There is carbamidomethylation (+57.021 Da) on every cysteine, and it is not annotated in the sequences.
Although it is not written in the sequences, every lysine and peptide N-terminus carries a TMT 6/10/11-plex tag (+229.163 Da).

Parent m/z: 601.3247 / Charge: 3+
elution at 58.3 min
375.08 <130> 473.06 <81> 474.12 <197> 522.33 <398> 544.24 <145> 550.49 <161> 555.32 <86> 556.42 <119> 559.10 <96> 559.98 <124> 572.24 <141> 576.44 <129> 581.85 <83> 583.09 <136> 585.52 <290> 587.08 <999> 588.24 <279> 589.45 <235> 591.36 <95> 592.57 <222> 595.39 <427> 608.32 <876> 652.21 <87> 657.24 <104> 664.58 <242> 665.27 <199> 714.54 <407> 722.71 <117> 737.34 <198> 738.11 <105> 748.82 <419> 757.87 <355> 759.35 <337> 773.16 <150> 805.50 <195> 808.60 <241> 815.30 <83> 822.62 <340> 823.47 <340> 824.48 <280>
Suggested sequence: ERPGSTGEGDLVSLR - confident, 99%
Modifications: only the fixed ones | Chemical formula: C72[13C]4H129N22[15N]O27 | Protein match: G protein-regulated inducer of neurite outgrowth 1 (Gprin1, Q3UNH4) | Location: 215-229 | Species: Mus musculus | Neutral mass: 1800.952 Da | Order taken from the database: E1-T6, G7-E8, G9-D10, L14-R15
Fragment matches:
- 375.08: y3+
- 473.06: y9++
- 474.12: y4+
- 522.33: b8++
- 587.08: y5+
- 588.24: y5+ isotope
- 595.39: parent-H2O+++
- 608.32: b10++
- 652.21: b4-NH3+
- 714.54: b12++
- 748.82: b13-H2O++
- 757.87: b13++
- 759.35: y7+

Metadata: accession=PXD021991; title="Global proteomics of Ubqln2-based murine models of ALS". The study covers Homo sapiens and Mus musculus. Experimental condition: material: hippocampus; tmt channels: Ubqln2 knockout and wild type littermates mixed; method: TMT10-plex SPS-MS3, Orbitrap Fusion; fraction: 7. The digesting enzyme was trypsin. The fragmentation method was CID. Fragment m/z values are accurate only to about 0.5.